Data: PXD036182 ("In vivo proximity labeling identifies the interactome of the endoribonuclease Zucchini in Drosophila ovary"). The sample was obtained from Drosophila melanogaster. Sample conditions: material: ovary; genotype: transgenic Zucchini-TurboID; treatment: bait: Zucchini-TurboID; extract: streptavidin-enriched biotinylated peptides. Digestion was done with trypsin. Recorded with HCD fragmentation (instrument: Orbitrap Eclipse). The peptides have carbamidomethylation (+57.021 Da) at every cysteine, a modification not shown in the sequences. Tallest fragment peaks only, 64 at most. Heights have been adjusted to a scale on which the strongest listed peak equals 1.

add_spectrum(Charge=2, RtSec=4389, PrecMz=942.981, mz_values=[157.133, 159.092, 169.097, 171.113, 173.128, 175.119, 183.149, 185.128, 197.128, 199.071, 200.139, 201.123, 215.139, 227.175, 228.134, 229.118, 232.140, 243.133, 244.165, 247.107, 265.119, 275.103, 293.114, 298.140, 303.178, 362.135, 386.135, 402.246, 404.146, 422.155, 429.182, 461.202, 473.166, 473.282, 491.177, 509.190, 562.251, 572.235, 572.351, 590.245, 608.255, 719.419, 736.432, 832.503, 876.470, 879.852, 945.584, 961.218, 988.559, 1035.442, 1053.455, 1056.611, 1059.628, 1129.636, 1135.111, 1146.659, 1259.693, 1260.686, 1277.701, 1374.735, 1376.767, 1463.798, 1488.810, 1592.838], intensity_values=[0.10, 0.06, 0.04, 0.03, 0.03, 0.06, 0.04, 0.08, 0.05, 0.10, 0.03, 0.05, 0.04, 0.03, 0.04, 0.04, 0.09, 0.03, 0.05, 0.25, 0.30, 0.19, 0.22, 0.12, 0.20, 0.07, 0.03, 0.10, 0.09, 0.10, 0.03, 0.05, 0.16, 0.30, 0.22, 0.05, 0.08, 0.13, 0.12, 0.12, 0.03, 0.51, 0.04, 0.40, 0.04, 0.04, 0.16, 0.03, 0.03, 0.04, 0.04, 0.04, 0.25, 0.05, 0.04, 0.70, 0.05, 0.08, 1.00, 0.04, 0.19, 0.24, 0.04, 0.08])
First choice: EYESVMSNLIFVAVAGR
Probability correct: 0.99
Bond coverage: 15 of 16; From protein: Bifunctional phosphoribosylaminoimidazole carboxylase/phosphoribosylaminoimidazole succinocarboxamide synthetase (Paics, Q9I7S8); Order not fixed by the main ion series: E1-Y2
Matched peaks:
ion	m/z
int VA	171.113
y1	175.119
int NL-CO	200.139
int LI	227.175
int NL	228.134
y2	232.140
a2	265.119
b2-H2O	275.103
b2	293.114
y3	303.178
y4	402.246
b3-H2O	404.146
b3	422.155
y5	473.282
b4-H2O	491.177
b4	509.190
y6	572.351
b5-H2O	590.245
b5	608.255
y7	719.419
y8	832.503
y9	945.584
b9-H2O	1035.442
b9	1053.455
y10	1059.628
y11-NH3	1129.636
y11	1146.659
y12-H2O	1259.693
y12-NH3	1260.686
y12	1277.701
y13	1376.767
y14	1463.798
y15	1592.838